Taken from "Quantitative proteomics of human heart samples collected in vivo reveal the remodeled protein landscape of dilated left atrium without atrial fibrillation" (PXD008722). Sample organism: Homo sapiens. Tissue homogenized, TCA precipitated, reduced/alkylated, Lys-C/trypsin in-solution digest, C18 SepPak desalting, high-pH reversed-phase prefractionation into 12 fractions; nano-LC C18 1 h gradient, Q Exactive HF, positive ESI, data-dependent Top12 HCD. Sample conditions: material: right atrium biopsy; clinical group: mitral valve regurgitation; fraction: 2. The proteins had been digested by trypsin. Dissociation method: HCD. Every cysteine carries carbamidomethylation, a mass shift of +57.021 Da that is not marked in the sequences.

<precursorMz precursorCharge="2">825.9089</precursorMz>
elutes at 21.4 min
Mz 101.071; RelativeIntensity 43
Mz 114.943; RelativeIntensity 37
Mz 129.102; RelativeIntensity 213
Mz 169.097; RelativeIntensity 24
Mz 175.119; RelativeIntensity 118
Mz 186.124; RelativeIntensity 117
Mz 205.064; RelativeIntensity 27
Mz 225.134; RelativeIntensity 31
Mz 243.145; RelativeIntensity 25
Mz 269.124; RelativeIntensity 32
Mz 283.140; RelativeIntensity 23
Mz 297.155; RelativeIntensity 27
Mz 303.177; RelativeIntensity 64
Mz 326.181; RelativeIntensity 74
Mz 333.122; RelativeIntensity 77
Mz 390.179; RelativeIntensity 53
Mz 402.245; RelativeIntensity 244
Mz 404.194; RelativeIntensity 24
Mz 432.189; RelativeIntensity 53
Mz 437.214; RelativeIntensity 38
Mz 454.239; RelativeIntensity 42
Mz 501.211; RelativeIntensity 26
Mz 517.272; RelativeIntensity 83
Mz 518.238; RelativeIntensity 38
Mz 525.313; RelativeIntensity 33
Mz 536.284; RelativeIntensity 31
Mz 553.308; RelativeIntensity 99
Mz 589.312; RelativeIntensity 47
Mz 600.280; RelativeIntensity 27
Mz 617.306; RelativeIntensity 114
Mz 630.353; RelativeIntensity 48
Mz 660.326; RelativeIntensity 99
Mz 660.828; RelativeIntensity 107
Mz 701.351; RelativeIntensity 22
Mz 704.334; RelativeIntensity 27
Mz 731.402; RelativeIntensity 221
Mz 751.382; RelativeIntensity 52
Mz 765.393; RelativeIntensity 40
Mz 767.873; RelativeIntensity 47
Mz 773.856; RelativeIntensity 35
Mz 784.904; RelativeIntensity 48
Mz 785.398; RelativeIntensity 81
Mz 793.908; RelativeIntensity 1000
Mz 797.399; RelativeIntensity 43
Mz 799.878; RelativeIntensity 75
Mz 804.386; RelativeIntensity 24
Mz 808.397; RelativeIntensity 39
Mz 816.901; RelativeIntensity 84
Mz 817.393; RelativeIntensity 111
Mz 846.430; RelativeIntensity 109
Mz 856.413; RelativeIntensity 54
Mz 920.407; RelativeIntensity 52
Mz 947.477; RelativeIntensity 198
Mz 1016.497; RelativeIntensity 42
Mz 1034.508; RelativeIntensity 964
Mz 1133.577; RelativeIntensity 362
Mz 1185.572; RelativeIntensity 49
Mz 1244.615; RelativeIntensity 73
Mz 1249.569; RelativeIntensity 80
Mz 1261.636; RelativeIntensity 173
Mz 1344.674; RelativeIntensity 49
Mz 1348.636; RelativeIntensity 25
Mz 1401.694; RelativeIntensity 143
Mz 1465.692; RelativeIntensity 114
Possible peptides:
1. GKGM[+15.9949]QVSTDTLDVQR (99%)
Modifications: oxidation on M4
Monoisotopic mass: 1649.8043 Da
Mass error: -0.6 ppm
Backbone bonds with an ion: 14 of 14
Species: Homo sapiens
Observed mass: 1649.803 Da
Order taken from the database: none
Fragment matches:
101.071 → Q immonium
169.097 → b2-NH3
175.119 → y1
186.124 → b2
205.064 → int(GM[+15.9949])
225.134 → b3-H2O
243.145 → b3
303.177 → y2
326.181 → b4-CH4SO
333.122 → int(GM[+15.9949]Q)
390.179 → b4
402.245 → y3
432.189 → int(GM[+15.9949]QV)
454.239 → b5-CH4SO
501.211 → b5-NH3
517.272 → y4
518.238 → b5
553.308 → b6-CH4SO
589.312 → a6
600.280 → b6-NH3
617.306 → b6
630.353 → y5
704.334 → b7
731.402 → y6
765.393 → y14-CH4SO 2+
793.908 → precursor-CH4SO 2+
797.399 → y14 2+
816.901 → precursor-H2O 2+
817.393 → precursor-NH3 2+
846.430 → y7
856.413 → b9-CH4SO
920.407 → b9
947.477 → y8
1016.497 → y9-H2O
1034.508 → y9
1133.577 → y10
1185.572 → b12-CH4SO
1244.615 → y11-NH3
1249.569 → b12
1261.636 → y11
1344.674 → y12-CH4SO
1348.636 → b13
1401.694 → y13-CH4SO
1465.692 → y13